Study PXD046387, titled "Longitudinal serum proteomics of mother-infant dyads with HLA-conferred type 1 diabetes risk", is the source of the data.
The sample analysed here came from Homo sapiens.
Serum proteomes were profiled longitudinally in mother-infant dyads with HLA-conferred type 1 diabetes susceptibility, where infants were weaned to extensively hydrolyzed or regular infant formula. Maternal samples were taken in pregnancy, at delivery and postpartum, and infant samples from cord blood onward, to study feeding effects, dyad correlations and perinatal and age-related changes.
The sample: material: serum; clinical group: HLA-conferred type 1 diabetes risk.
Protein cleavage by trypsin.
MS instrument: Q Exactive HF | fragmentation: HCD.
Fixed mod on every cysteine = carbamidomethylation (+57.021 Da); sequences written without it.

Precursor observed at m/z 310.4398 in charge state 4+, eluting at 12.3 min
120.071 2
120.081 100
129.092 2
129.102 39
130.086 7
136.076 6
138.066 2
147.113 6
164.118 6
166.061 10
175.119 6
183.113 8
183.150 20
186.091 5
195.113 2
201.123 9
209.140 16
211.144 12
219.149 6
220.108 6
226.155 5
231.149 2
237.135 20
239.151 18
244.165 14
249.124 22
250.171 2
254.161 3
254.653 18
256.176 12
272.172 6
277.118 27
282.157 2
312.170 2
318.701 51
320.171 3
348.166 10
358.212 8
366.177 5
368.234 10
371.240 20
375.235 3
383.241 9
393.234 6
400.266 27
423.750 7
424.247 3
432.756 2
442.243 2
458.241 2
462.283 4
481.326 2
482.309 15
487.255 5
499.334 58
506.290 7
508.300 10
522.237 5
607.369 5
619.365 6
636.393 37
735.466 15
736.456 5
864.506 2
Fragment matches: 120.081 is immonium F | 499.334 is y4 | 318.701 is y5^2 | 129.102 is y1-H2O | 636.393 is y5 | 400.266 is y3 | 277.118 is internal FE | 249.124 is internal FE-CO | 237.135 is internal VH | 209.140 is internal VH-CO | 482.309 is y4-NH3 | 735.466 is y6 | 244.165 is y2 | 211.144 is b2-NH3 | 256.176 is internal VR | 348.166 is internal EVH-H2O | 368.234 is y6^2 | 383.241 is y3-NH3 | 358.212 is b3-NH3 | 423.750 is y7-H2O^2 | 130.086 is y1-NH3 | 506.290 is y8^2 | 147.113 is y1 | 393.234 is internal HVR | 619.365 is y5-NH3 | 487.255 is b4-NH3 | 366.177 is internal EVH | 226.155 is y2-H2O | 254.161 is internal RP | 375.235 is b3 | 424.247 is y7-NH3^2 | 864.506 is y7 | 432.756 is y7^2 | 250.171 is y4^2 | 481.326 is y4-H2O
Proposed peptide: KVFEVHVRPK 99%
Mods: none | Monoisotopic mass: 1237.7295 Da | Matched intensity: 75% | Cleavages seen: 8 of 9 | Precursor neutral mass: 1237.730 Da | Stretches of unproven order: K1-V2